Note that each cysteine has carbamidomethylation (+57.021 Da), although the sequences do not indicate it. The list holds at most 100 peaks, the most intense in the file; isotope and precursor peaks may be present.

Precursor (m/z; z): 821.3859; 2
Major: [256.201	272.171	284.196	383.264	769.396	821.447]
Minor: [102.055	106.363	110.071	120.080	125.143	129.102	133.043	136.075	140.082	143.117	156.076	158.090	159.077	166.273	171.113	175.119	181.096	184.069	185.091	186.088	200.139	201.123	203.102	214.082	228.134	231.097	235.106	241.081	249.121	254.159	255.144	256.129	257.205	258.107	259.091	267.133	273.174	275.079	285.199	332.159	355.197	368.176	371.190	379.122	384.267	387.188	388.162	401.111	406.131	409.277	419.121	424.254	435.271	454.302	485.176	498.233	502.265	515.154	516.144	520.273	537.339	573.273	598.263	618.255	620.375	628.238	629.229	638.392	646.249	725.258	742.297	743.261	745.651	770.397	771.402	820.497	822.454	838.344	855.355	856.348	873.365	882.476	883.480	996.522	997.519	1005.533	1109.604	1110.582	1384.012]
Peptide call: EECNLNLPVWDPR (0.99)
Formula: C71H108N20O23S; Species: Homo sapiens
Identified fragments:
175.119 → y1
272.171 → y2
573.273 → y4
769.396 → y6
882.476 → y7
996.522 → y8
1109.604 → y9
259.091 → b2
419.121 → b3
646.249 → b5
873.365 → b7
158.090 → y1-NH3
254.159 → y2-H2O
255.144 → y2-NH3
241.081 → b2-H2O
401.111 → b3-H2O
515.154 → b4-H2O
516.144 → b4-NH3
628.238 → b5-H2O
629.229 → b5-NH3
743.261 → b6-NH3
855.355 → b7-H2O
856.348 → b7-NH3
102.055 → a1
231.097 → a2
618.255 → a5
200.139 → NL-CO internal
228.134 → NL internal
275.079 → CN internal
388.162 → CNL internal
424.254 → NLPV internal
498.233 → PVWD internal
133.043 → imm C(cam)
273.174 → y2 13C
770.397 → y6 13C
771.402 → y6 13C2
883.480 → y7 13C
997.519 → y8 13C

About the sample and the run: The sample was obtained from Homo sapiens. Fragmented using HCD.